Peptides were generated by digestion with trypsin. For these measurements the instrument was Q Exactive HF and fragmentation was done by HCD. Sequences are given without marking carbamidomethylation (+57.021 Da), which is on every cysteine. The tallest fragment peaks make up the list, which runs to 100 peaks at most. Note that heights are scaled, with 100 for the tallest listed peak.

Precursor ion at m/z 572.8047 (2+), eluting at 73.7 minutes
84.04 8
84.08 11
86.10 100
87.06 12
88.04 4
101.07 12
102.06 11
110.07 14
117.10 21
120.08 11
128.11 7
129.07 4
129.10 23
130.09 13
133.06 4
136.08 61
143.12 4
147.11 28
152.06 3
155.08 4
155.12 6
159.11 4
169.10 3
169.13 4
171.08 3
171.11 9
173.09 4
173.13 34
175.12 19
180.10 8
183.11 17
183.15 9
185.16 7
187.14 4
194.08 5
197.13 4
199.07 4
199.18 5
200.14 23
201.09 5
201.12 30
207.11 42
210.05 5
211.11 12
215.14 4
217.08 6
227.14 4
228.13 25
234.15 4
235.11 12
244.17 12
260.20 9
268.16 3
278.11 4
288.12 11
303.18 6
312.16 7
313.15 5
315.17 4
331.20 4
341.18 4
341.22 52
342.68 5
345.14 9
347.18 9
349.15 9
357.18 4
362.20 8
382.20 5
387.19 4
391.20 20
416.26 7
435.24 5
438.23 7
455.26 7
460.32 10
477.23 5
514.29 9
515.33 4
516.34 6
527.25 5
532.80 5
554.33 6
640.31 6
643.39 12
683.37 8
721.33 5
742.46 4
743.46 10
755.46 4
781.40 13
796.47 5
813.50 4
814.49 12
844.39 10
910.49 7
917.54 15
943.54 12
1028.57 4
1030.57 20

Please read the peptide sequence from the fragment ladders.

The neutral mass of the precursor (m/z 572.8047, 2+) is 1143.595 Da.

The y series is read from the C-terminus and starts from water plus a proton (19.018):
y1 147.11: +128.09 = K
y2 244.17: +97.06 = P
y3 341.22: +97.05 = P
y4 455.26: +114.04 = N
y5 554.33: +99.07 = V
y6 683.37: +129.04 = E
y8 910.49: +227.12 = a mass that would fit A + R, or L/I + N, or Q + V
The last y ion falls 234.11 short of MH+, which corresponds to a mass that would fit A + Y, or F + S, or H + P

Starting from a proton (1.007), the b series reads from the N-terminus:
b2 235.11: +234.10 = a mass that would fit A + Y, or F + S, or H + P
b3 349.15: +114.04 = N

Across the two ladders, b 349.15 to the complement of y 683.37: 113.09 = L/I

Reading, N- to C-terminus: [234.10]NLEVNPPK (unresolved stretches are given as masses). Mass does not tell L from I, so L stands for either.

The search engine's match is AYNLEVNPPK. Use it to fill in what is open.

AY accounts for the 234.10 gap (calc. 234.100).
Its calculated mass is 1143.592 Da, and the precursor gives 1143.595.

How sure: 99%
Explained peaks:
y1 147.11
y2 244.17
y3 341.22
y4 455.26
y5 554.33
y6 683.37
y8 910.49
b2 235.11
b3 349.15
y1-H2O 129.10
y1-NH3 130.09
y2-NH3 227.14
y4-NH3 438.23
a2 207.11
int(NLE) 357.18
immonium E-H2O 84.04
immonium K-NH3 84.08
immonium L/I 86.10
immonium N 87.06
immonium E 102.06
immonium Y 136.08
Apparently also in the isolation window: ISEAVQVLQR [z=2] - y1 175.12, b2 201.12, y2 303.18, y3 416.26, y4 515.33, y5 643.39, y6 742.46